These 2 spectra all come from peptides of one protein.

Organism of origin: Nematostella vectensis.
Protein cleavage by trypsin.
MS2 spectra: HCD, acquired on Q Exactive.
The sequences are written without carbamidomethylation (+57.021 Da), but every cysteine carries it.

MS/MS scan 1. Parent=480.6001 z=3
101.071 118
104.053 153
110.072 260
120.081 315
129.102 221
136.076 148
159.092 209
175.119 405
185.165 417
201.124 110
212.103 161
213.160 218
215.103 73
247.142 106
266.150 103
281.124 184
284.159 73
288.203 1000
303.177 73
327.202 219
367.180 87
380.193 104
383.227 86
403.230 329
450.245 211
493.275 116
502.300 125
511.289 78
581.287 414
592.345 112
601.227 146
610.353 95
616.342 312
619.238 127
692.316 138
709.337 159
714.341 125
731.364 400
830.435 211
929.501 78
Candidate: VINPSVVDNVDLR
Confidence in the match: 99%
Matched peaks:
101.071 118 (?)
104.053 153 (?)
110.072 260 (?)
120.081 315 (?)
129.102 221 (?)
136.076 148 (?)
159.092 209 (?)
175.119 405 (y1)
185.165 417 (a2)
201.124 110 (?)
212.103 161 (int. NP)
213.160 218 (b2)
215.103 73 (int. VD)
247.142 106 (?)
266.150 103 (int. PSV-H2O)
281.124 184 (?)
284.159 73 (int. PSV)
288.203 1000 (y2)
303.177 73 (?)
327.202 219 (b3)
367.180 87 (?)
380.193 104 (?)
383.227 86 (int. PSVV)
403.230 329 (y3)
450.245 211 (?)
493.275 116 (b5-H2O)
502.300 125 (y4)
511.289 78 (b5)
581.287 414 (?)
592.345 112 (b6-H2O)
601.227 146 (?)
610.353 95 (b6)
616.342 312 (y5)
619.238 127 (?)
692.316 138 (?)
709.337 159 (?)
714.341 125 (y6-NH3)
731.364 400 (y6)
830.435 211 (y7)
929.501 78 (y8)

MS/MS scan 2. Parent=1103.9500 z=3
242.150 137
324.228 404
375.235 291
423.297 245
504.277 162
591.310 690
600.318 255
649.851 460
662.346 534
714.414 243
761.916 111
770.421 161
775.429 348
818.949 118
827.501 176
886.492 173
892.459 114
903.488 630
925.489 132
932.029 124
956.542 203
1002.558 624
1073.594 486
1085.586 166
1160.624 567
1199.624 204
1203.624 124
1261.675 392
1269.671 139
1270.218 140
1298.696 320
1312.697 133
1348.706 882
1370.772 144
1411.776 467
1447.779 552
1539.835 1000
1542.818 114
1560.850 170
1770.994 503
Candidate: KGTVTNILEENVLQPLLVSTSAVQLASETVR
Confidence in the match: 99%
Matched peaks:
242.150 137 (int. LQ)
324.228 404 (int. PLL)
375.235 291 (y3)
423.297 245 (int. PLLV)
504.277 162 (y4)
591.310 690 (y5)
600.318 255 (b11^2)
649.851 460 (b12^2)
662.346 534 (y6)
714.414 243 (b7)
761.916 111 (b14-NH3^2)
770.421 161 (b14^2)
775.429 348 (y7)
818.949 118 (b15^2)
827.501 176 (b8)
886.492 173 (?)
892.459 114 (?)
903.488 630 (y8)
925.489 132 (?)
932.029 124 (b17^2)
956.542 203 (b9)
1002.558 624 (y9)
1073.594 486 (y10)
1085.586 166 (b10)
1160.624 567 (y11)
1199.624 204 (b11)
1203.624 124 (?)
1261.675 392 (y12)
1269.671 139 (?)
1270.218 140 (?)
1298.696 320 (b12)
1312.697 133 (?)
1348.706 882 (y13)
1370.772 144 (?)
1411.776 467 (b13)
1447.779 552 (y14)
1539.835 1000 (b14)
1542.818 114 (?)
1560.850 170 (y15)
1770.994 503 (y17)

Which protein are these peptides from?
T-complex protein 1 subunit delta (NEMVEDRAFT_v1g176357, A7T288).

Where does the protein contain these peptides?
VINPSVVDNVDLR (140-152), KGTVTNILEENVLQPLLVSTSAVQLASETVR (444-474).

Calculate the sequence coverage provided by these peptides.
44/486 residues (9%).